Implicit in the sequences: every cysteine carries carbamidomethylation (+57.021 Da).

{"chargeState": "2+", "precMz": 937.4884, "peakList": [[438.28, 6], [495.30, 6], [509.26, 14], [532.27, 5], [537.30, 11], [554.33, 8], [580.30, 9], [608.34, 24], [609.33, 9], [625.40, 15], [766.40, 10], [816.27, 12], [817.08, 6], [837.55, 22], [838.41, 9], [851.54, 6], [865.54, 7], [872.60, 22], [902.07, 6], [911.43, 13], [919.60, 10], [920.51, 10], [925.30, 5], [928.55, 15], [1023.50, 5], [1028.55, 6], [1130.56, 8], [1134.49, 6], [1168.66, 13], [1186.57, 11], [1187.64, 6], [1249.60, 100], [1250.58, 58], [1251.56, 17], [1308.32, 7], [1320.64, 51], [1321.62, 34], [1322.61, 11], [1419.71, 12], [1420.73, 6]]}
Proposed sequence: GVLNAVAPESVTNEQFAK
Confidence: fairly high
Runners-up: none
Mass error: +2.2 ppm; Matched intensity: 65%; Backbone bonds with an ion: 5 of 17; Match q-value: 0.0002; Observed mass: 1872.962 Da; Order taken from the database: G1-A5, P8-E9, S10-V11, T12-K18
Marked peaks:
m/z 438.28: b_5-NH3+
m/z 537.30: b_6-NH3+
m/z 554.33: b_6+
m/z 608.34: b_7-NH3+
m/z 609.33: b_7-NH3+ M+1
m/z 625.40: b_7+
m/z 837.55: y_7+
m/z 838.41: y_7+ M+1
m/z 851.54: b_9+
m/z 928.55: p-H2O++
m/z 1023.50: y_9+
m/z 1134.49: y_10-H2O+
m/z 1249.60: y_11+
m/z 1250.58: y_11+ M+1
m/z 1320.64: y_12+
m/z 1321.62: y_12+ M+1
m/z 1419.71: y_13+
m/z 1420.73: y_13+ M+1

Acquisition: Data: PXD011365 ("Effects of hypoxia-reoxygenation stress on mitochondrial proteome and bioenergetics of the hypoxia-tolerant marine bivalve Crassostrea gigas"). Sample species: Magallana gigas. Digestion was done with trypsin. Fragments were measured at unit resolution, so match them within 0.5 m/z.